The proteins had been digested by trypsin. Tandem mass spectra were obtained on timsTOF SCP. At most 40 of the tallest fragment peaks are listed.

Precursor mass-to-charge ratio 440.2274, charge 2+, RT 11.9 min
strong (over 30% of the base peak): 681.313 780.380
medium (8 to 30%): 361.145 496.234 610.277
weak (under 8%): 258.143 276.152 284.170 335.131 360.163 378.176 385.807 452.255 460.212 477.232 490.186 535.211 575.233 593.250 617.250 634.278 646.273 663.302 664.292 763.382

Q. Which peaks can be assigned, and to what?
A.
258.143	y2-H2O
276.152	y2
335.131	internal-NGY
496.234	y4
593.250	y5-NH3
610.277	y5
663.302	y6-H2O
664.292	y6-NH3
681.313	y6
780.380	y7

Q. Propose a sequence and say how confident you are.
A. VVANGYEK
Estimated confidence: 99%